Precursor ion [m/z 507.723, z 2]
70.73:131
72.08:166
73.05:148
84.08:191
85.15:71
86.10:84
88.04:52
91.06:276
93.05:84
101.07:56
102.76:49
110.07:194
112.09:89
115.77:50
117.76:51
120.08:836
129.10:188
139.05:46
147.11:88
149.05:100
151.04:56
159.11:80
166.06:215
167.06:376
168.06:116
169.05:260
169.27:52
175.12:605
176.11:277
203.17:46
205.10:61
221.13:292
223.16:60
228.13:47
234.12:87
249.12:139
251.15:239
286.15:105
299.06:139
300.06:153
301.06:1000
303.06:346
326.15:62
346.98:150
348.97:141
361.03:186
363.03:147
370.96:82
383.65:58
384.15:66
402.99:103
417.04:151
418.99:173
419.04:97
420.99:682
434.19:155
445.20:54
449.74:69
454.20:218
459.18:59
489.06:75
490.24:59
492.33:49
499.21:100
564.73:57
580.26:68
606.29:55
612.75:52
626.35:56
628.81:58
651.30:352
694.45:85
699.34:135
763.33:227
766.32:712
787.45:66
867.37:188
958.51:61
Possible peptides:
#1 FTM[Oxidation]APEM[Oxidation]R (confidence 90%)
Molecular formula: C42H67N11O14S2
Cleavages seen: 3 of 7
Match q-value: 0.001
From protein: Protein kinase (P3S46_25015, A0AAW6NV19)
Location: 173-180
Taxon: Enterobacter cloacae
Observed mass: 1013.431 Da
Residues whose order the peaks leave open: M3-M7
Peaks accounted for:
ion	m/z
imm F	120.08
y6	766.32
y1	175.12
a2	221.13
y7	867.37
y7^2+	434.19
b2	249.12
precursor-NH3^2+	499.21
imm R-NH3	112.09

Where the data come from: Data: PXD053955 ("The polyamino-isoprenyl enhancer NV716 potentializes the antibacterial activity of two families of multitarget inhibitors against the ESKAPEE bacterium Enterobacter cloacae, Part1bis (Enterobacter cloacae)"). Organism(s): Enterobacter cloacae. The digestion used trypsin. MS used: Q Exactive Plus. Charge deconvolution was applied to those fragments whose charge was readable.